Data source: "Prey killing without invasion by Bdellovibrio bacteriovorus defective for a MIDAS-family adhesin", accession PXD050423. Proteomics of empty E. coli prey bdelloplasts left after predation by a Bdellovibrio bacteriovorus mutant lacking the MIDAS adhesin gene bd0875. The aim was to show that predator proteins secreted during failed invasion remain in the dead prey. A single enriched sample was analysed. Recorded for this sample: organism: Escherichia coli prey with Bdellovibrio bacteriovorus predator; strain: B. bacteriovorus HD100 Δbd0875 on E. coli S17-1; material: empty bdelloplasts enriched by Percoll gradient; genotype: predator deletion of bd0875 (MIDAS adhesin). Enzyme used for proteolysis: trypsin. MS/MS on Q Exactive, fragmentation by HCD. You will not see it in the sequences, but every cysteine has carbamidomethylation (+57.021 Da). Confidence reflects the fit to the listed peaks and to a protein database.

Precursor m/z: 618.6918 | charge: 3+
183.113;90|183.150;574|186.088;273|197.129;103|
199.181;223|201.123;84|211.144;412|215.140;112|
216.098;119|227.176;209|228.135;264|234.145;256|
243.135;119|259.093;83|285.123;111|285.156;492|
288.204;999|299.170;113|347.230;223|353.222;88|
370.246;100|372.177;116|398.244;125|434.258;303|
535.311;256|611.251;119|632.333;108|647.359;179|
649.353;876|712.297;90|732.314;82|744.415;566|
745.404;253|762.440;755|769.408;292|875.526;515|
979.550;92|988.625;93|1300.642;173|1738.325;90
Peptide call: VGQILEEPLLINTSLSK 99%
Modified residues: none | Elemental formula: C83H144N20O27 | Mass error: +1.4 ppm | Explained intensity: 73% | Bond coverage: 10 of 16 | Residues the ladder does not order: V1-Q3, L5-E7, P8-L9, S16-K17
Assignments:
- int(SL-18), 183.113
- int(PL-28), 183.150
- int(GQ), 186.088
- int(IL-28), 199.181
- int(SL), 201.123
- int(PL), 211.144
- int(LE-28), 215.140
- int(NT), 216.098
- int(IL), 227.176
- int(IN), 228.135
- y2, 234.145
- int(LE), 243.135
- int(EE), 259.093
- b3, 285.156
- int(GQI), 299.170
- y3, 347.230
- a4, 370.246
- int(LEE), 372.177
- b4, 398.244
- y4, 434.258
- y5, 535.311
- y6-17, 632.333
- y6, 649.353
- y7-17, 745.404
- y7, 762.440
- b7, 769.408
- y8, 875.526
- b9, 979.550